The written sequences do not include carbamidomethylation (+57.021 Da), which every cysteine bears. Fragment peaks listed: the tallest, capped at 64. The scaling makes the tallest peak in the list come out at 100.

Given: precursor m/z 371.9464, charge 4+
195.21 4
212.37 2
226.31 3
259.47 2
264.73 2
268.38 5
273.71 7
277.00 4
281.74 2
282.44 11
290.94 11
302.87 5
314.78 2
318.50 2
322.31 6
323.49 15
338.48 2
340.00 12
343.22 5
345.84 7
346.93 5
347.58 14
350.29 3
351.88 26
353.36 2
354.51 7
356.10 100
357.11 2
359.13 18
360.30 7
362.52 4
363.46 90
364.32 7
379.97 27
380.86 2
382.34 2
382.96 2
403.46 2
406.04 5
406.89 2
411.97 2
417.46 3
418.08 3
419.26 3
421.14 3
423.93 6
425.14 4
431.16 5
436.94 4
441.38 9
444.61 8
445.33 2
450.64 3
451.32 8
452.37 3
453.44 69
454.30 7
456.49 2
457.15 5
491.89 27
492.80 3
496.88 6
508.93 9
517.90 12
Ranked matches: {"GHQQEM(ox)LTQIRK": "very strong, 98%"}
Molecular formula: C61H105N21O20S | Theoretical neutral mass: 1483.7565 Da | Mass error: -0.0 ppm | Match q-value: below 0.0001 | Observed mass: 1483.756 Da | Residues the ladder does not order: G1-Q4, L7-K12
Annotated peaks:
| m/z | ion |
|---|---|
| 453.44 | y7(2+) |
| 379.97 | y6(2+) |
| 517.90 | y8(2+) |
| 290.94 | b5(2+) |
| 508.93 | y8-H2O(2+) |

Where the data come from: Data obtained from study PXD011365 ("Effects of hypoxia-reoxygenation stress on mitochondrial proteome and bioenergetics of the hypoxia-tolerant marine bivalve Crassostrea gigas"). The sample was obtained from Magallana gigas. The sample: material: gill mitochondria; extract: phosphoprotein-enriched mitochondrial proteins. Proteolytic enzyme: trypsin. The fragment scans are low resolution (about ±0.5 m/z).